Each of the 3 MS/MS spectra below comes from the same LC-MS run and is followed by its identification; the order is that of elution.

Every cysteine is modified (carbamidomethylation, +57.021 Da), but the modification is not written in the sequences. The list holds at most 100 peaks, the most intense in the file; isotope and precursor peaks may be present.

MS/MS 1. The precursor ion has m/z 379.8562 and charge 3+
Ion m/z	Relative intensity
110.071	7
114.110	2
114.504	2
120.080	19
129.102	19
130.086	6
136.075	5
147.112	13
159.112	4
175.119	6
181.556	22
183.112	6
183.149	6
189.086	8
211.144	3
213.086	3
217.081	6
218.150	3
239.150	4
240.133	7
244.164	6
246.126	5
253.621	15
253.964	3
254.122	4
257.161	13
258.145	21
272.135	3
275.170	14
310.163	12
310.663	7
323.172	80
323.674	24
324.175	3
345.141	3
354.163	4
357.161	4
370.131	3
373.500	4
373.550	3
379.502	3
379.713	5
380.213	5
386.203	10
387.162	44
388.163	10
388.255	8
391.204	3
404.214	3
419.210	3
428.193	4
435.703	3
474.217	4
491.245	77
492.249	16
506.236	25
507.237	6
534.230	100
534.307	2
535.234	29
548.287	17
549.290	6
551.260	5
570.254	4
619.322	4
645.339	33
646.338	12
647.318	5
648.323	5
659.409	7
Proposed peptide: DRDFISEQK
Estimated confidence: very strong
Lower-ranked matches: none
Modified residues: none
Calculated monoisotopic mass: 1136.5462 Da
Precursor mass error: +0.5 ppm
Explained intensity: 56%
Neutral mass: 1136.547 Da
Fragment assignments: y1 at 147.112, y2 at 275.170, y3 at 404.214, y4 at 491.245, y4++ at 246.126, b2 at 272.135, b3 at 387.162, b4 at 534.230, b5 at 647.318, y1-H2O at 129.102, y1-NH3 at 130.086, y2-H2O at 257.161, y2-NH3 at 258.145, y3-H2O at 386.203, y4-NH3 at 474.217, b3-NH3 at 370.131, a4 at 506.236, a5 at 619.322, internal SE-CO at 189.086, internal SE at 217.081, internal SEQ at 345.141, Imm-F at 120.080, b3 M+1 at 388.163, y4 M+1 at 492.249, a4 M+1 at 507.237, b4 M+1 at 535.234, b5 M+1 at 648.323

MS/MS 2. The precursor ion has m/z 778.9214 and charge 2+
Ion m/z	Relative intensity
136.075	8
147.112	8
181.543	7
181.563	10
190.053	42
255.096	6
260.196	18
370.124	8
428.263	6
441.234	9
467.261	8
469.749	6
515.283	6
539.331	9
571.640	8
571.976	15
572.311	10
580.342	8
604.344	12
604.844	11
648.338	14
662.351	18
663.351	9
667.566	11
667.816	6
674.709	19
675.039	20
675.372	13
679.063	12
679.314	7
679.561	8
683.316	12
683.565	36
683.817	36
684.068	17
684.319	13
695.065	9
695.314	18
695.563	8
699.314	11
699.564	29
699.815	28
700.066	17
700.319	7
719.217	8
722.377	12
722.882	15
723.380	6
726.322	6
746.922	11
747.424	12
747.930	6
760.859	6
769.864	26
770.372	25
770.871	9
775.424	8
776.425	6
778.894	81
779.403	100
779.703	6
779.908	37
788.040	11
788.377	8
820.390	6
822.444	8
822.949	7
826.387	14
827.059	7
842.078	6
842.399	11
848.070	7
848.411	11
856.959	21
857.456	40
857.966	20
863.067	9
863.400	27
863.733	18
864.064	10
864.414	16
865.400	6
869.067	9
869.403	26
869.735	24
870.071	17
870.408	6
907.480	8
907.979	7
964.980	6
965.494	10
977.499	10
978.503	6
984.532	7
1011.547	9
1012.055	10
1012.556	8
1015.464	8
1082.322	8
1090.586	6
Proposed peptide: LPQQLLSEPSLM(ox)GK
Estimated confidence: strong
Lower-ranked matches: none
Modified residues: oxidation on M12
Calculated monoisotopic mass: 1555.8280 Da
Precursor mass error: +0.2 ppm
Explained intensity: 10%
Neutral mass: 1555.828 Da
Fragment assignments: y1 at 147.112, y6 at 648.338, y8 at 864.414, y9 at 977.499, y10 at 1090.586, y13++ at 722.377, b4 at 467.261, b5 at 580.342, prec-CH4SO++ at 746.922, y13++ M+1 at 722.882, y13++ M+2 at 723.380, prec-CH4SO++ M+1 at 747.424, prec-CH4SO++ M+2 at 747.930, y9 M+1 at 978.503

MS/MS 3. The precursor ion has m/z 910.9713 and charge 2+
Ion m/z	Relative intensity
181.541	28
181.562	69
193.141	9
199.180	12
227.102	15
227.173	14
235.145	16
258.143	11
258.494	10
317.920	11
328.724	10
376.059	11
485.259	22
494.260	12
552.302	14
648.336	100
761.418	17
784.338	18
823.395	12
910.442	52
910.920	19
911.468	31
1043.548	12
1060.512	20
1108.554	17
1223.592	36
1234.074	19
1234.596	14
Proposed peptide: ILEEIDTM(ox)VLPEQFK
Estimated confidence: strong
Lower-ranked matches: none
Modified residues: oxidation on M8
Calculated monoisotopic mass: 1819.9278 Da
Precursor mass error: +0.2 ppm
Explained intensity: 40%
Neutral mass: 1819.928 Da
Fragment assignments: y5 at 648.336, y6 at 761.418, y9 at 1108.554, y10 at 1223.592, b2 at 227.173, b4 at 485.259, b9 at 1060.512, a2 at 199.180, internal PE at 227.102

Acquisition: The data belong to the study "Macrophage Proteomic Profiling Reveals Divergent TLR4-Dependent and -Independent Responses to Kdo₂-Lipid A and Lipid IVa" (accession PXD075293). The origin of the sample is Mus musculus. Recorded for this sample: strain: immortalized bone-marrow-derived macrophages (iBMDM); material: cells; genotype: wild type; treatment: Pam3CSK4 priming then transfected Kdo2-lipid A (double stimulation); time: 6 h priming then 24 h transfection. Enzymatic digestion was performed using trypsin. MS/MS on LTQ Orbitrap Elite, fragmentation by HCD.